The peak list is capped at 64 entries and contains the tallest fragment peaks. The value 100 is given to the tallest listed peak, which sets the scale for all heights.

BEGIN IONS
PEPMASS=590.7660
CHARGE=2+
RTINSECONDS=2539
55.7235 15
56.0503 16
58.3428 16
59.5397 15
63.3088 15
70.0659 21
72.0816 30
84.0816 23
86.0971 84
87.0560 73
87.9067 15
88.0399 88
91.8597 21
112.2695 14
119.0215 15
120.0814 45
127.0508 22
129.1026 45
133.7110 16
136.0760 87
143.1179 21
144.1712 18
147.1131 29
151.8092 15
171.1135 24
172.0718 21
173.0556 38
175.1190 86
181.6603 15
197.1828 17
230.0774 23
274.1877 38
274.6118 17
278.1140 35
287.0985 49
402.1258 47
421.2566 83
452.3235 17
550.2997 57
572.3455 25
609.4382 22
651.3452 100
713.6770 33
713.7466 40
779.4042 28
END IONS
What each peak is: 175.12 (y1+ +R); 274.19 (y2+ +V); 421.26 (y3+ +F); 550.30 (y4+ +E); 651.35 (y5+ +T); 779.40 (y6+ +Q); 173.06 (b2+ +DG); 287.10 (b3+ +N); 402.13 (b4+ +D); 88.04 (a1+); 172.07 (internal GN); 230.08 (internal ND); 72.08 (imm V); 87.06 (imm N); 120.08 (imm F)
Peptide: DGNDQTEFVR
Conf.: 99%
Other candidates: none
Modified residues: none | Molecular formula: C48H73N15O20 | Theoretical neutral mass: 1179.5156 Da | Error: +1.5 ppm | Cleavages seen: 8 of 9 | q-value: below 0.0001 | Protein match: Mannose-6-phosphate isomerase (CNAG_04312, J9VS07) | Protein positions: 396-405 | Organism: Cryptococcus neoformans | Precursor neutral mass: 1179.517 Da | Residues whose order the peaks leave open: D1-G2

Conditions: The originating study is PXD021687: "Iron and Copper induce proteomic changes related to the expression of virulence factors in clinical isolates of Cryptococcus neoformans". The sample is from Cryptococcus neoformans VNI. The sample: strain: clinical isolate 2807 (VNI); material: cytoplasmic protein extract of yeast cells; medium: minimal medium. Cleaved with trypsin. MS/MS acquired on Q Exactive HF.